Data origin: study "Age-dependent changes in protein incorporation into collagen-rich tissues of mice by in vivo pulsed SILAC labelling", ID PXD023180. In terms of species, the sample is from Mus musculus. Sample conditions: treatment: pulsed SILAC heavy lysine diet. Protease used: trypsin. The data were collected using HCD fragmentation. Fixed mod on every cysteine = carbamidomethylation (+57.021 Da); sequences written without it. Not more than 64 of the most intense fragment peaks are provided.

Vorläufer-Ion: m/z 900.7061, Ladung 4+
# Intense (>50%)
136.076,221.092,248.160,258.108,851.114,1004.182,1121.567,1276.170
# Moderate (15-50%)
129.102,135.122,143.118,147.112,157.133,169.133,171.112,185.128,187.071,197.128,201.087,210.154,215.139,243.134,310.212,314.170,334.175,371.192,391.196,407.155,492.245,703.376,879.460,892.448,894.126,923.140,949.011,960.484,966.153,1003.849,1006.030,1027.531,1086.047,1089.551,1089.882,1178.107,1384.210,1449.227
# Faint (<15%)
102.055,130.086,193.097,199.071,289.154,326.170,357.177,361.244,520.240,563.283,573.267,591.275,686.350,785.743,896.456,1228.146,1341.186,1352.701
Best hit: YGIGEALESEPVIACNPYKRPGPPSTPEASAITK, probability 99%
Calculated mass: 3598.7977 Da
Bonds covered: 18 of 33
Protein's organism: Mus musculus
Observed mass: 3598.795 Da
Order not shown by the fragments: Y1-G2, P11-V12, P17-R20, P21-A31
Peaks accounted for:
102.055	imm E
129.102	y1-H2O
130.086	y1-NH3
136.076	imm Y
143.118	internal GI-CO
147.112	y1
157.133	internal AL-CO
169.133	internal PV-CO
171.112	internal GI
185.128	internal AL
187.071	internal GE
193.097	a2
197.128	internal PV
201.087	internal EA
215.139	internal IT
221.092	b2
243.134	internal LE
248.160	y2
258.108	internal GEA
310.212	internal PVI
314.170	internal EAL
326.170	internal EPV
334.175	b3
357.177	internal GIGE
361.244	y3
371.192	internal IGEA
391.196	b4
492.245	a5
520.240	b5
563.283	a6
573.267	b6-H2O
591.275	b6
686.350	b7-H2O
785.743	y22+++
851.114	y24+++
894.126	y25+++
896.456	p-NH3++++
923.140	y26+++
949.011	y18++
966.153	y27+++
1003.849	y28+++
1004.182	y28+++ iso1
1006.030	y19++
1027.531	y29+++
1086.047	y20++
1089.551	y31+++
1089.882	y31+++ iso1
1121.567	y21++
1178.107	y22++
1276.170	y24++
1352.701	y14
1384.210	y26++